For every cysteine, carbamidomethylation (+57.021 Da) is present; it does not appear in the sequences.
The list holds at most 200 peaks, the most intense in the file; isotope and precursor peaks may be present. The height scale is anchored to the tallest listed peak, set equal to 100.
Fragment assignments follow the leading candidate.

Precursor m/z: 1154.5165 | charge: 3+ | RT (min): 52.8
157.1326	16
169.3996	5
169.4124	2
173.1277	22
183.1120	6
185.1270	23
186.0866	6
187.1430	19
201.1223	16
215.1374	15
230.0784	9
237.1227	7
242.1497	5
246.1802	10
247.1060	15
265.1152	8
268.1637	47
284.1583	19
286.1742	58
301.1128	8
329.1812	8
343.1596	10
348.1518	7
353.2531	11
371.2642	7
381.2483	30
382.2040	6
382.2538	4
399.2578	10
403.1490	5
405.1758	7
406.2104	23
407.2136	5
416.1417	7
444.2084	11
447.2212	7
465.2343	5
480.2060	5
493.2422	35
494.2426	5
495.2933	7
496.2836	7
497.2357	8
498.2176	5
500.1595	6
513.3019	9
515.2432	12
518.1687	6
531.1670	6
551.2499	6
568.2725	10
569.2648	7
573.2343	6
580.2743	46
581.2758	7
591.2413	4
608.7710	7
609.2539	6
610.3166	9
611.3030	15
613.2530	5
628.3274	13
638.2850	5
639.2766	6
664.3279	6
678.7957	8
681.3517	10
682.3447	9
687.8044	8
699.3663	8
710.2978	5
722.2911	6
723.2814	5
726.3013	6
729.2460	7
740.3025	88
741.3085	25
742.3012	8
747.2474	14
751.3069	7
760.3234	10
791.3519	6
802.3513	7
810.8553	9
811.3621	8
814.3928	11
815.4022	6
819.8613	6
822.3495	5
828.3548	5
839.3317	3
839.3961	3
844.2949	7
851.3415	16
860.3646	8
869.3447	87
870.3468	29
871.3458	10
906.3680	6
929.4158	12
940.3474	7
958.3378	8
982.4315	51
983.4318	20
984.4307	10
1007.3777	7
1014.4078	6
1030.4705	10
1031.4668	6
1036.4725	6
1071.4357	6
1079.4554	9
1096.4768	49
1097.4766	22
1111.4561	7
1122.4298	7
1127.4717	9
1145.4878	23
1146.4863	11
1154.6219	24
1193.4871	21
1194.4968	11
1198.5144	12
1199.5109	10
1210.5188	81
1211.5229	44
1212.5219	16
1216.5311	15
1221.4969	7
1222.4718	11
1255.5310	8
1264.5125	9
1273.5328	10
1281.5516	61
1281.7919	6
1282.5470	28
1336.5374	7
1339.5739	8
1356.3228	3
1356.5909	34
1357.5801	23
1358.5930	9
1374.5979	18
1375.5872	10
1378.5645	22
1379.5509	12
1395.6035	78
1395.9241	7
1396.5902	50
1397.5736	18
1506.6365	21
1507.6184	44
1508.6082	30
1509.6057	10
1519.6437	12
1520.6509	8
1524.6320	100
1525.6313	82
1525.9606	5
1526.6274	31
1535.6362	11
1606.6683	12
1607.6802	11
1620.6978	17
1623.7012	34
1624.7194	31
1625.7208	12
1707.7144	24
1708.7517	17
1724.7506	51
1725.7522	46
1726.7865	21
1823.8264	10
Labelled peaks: 246.1802 (y2 +VK), 406.2104 (y3 +C), 493.2422 (y4 +S), 580.2743 (y5 +S), 740.3025 (y6 +C), 869.3447 (y7 +E), 982.4315 (y8 +L), 1096.4768 (y9 +N), 1210.5188 (y10 +N), 1281.5516 (y11 +A), 1395.6035 (y12 +N), 1524.6320 (y13 +E), 1623.7012 (y14 +V), 1724.7506 (y15 +T), 1823.8264 (y16 +V), 185.1270 (b2 +AL), 286.1742 (b3 +T), 399.2578 (b4 +I), 513.3019 (b5 +N), 628.3274 (b6 +D), 699.3663 (b7 +A), 814.3928 (b8 +D), 929.4158 (b9 +D), 1030.4705 (b10 +T), 1145.4878 (b11 +D), 1216.5311 (b12 +A), 1273.5328 (b13 +G), 1374.5979 (b14 +T), 722.2911 (y6-H2O), 723.2814 (y6-NH3), 851.3415 (y7-H2O), 1079.4554 (y9-NH3), 1193.4871 (y10-NH3), 1264.5125 (y11-NH3), 1378.5645 (y12-NH3), 1506.6365 (y13-H2O), 1507.6184 (y13-NH3), 1606.6683 (y14-NH3), 1707.7144 (y15-NH3), 268.1637 (b3-H2O), 381.2483 (b4-H2O), 495.2933 (b5-H2O), 610.3166 (b6-H2O), 611.3030 (b6-NH3), 681.3517 (b7-H2O), 682.3447 (b7-NH3), 1127.4717 (b11-H2O), 1198.5144 (b12-H2O), 1255.5310 (b13-H2O), 1356.5909 (b14-H2O), 1519.6437 (b15-H2O), 1620.6978 (b16-H2O), 157.1326 (a2), 371.2642 (a4), 173.1277 (internal TV-CO), 183.1120 (internal TV-H2O), 186.0866 (internal NA), 187.1430 (internal LT-CO), 201.1223 (internal TV), 215.1374 (internal LT), 230.0784 (internal ND), 237.1227 (internal TY-CO), 247.1060 (internal TY-H2O), 265.1152 (internal TY), 301.1128 (internal NDA), 329.1812 (internal TIN), 343.1596 (internal IND), 416.1417 (internal NDAD), 444.2084 (internal TIND), 465.2343 (internal TYTV), 382.2538 (b4-H2O isotope), 407.2136 (y3 isotope), 494.2426 (y4 isotope), 581.2758 (y5 isotope), 741.3085 (y6 isotope), 815.4022 (b8 isotope), 870.3468 (y7 isotope), 871.3458 (y7 2nd isotope), 983.4318 (y8 isotope), 984.4307 (y8 2nd isotope), 1031.4668 (b10 isotope), 1097.4766 (y9 isotope), 1146.4863 (b11 isotope), 1194.4968 (y10-NH3 isotope), 1199.5109 (b12-H2O isotope), 1211.5229 (y10 isotope), 1212.5219 (y10 2nd isotope), 1282.5470 (y11 isotope), 1520.6509 (b15-H2O isotope), 1525.6313 (y13 isotope), 1526.6274 (y13 2nd isotope), 1607.6802 (y14-NH3 isotope), 1725.7522 (y15 isotope)
First choice: ALTINDADDTDAGTYTVTVENANNLECSSCVK
Assignment confidence: high
Modified residues: only the fixed ones | Chemical formula: C140H225N39O59S2 | Theoretical neutral mass: 3460.5246 Da | Precursor error: +0.9 ppm | Cleavages seen: 28 of 31 | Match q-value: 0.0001 | Protein match: Titin (Ttn, A2ASS6) | Position in protein: 13057-13088 | Organism: Mus musculus | Observed mass: 3460.528 Da | Residues the ladder does not order: A1-L2, Y15-T16, V31-K32

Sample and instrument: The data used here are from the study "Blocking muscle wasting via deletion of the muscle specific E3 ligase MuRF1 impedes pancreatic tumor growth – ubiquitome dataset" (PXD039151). The analysed material came from Mus musculus. Digestion protease: trypsin. The mass spectrometer used was Orbitrap Fusion Lumos, with HCD as the fragmentation method.